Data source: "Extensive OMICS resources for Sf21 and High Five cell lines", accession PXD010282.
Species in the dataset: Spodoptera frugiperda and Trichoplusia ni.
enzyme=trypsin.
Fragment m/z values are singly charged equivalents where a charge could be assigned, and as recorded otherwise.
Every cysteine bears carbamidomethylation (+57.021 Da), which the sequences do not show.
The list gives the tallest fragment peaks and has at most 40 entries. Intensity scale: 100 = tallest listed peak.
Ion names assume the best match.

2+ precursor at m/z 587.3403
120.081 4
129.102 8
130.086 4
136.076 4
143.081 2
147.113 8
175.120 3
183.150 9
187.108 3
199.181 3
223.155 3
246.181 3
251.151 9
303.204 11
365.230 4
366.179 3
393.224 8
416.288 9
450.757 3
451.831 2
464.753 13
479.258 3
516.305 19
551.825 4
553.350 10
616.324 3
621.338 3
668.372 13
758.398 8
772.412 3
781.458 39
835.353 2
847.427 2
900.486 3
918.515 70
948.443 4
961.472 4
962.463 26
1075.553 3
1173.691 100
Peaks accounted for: {"y1-H2O": 129.102, "y1-NH3": 130.086, "b2": 143.081, "y1": 147.113, "LH-CO internal": 223.155, "y2": 246.181, "LH internal": 251.151, "y3": 303.204, "a4": 365.230, "HLD internal": 366.179, "b4": 393.224, "y4": 416.288, "y8-H2O^2+": 450.757, "b9^2+": 464.753, "LHLD internal": 479.258, "y9^2+": 516.305, "y10^2+": 551.825, "y5": 553.350, "b6": 621.338, "y6": 668.372, "b7": 758.398, "y7": 781.458, "y8": 918.515}
Candidate: AALHLDHLGVK
Confidence: very high, 99%
Alternatives: none
Modifications: none | Calculated mass: 1172.6666 Da | Mass error: -0.5 ppm | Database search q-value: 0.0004